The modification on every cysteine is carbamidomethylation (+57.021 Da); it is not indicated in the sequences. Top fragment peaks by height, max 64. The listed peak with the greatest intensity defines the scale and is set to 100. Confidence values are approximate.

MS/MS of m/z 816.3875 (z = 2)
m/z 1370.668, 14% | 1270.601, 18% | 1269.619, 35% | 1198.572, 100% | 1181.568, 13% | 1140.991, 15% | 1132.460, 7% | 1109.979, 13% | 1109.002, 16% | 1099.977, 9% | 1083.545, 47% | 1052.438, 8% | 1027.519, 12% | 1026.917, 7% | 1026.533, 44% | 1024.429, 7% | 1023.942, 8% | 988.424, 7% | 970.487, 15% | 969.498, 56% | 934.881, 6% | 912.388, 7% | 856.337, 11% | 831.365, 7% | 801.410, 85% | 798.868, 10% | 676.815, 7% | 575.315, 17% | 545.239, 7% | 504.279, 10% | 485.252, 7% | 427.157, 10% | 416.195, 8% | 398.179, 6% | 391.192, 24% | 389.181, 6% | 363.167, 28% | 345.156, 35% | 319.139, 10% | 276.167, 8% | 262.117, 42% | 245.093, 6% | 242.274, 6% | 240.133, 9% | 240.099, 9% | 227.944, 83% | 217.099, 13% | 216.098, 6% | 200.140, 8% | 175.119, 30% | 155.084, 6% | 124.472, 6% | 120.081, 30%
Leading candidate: FNTAN[Deamidated]GGPAPEAITDR
Posterior probability: 99%
Modifications: deamidation on N5
Elemental formula: C69H106N20O26
Theoretical neutral mass: 1630.7587 Da
Share of listed intensity explained: 62%
Bonds covered: 11 of 15
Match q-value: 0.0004
Precursor neutral mass: 1630.760 Da
Order not shown by the fragments: F1-N2, P8-A9, P10-E11, T14-D15
Fragment assignments: imm. F 120.081 | y(1) 175.119 | int NT 216.098 | b(2)-NH3 245.093 | b(2) 262.117 | b(3)-H2O 345.156 | b(3) 363.167 | y(3) 391.192 | b(4)-H2O 416.195 | y(9)²⁺ 485.252 | y(4) 504.279 | y(5) 575.315 | y(7) 801.410 | b(9) 831.365 | y(9) 969.498 | y(10) 1026.533 | y(11) 1083.545 | y(12) 1198.572 | y(13) 1269.619 | y(14) 1370.668

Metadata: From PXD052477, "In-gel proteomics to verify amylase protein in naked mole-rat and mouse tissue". The study covers Mus musculus and Heterocephalus glaber. Experimental condition: extract: in-gel tryptic digest. Cleaved with trypsin. Acquisition details: instrument Orbitrap Exploris 480, fragmentation HCD.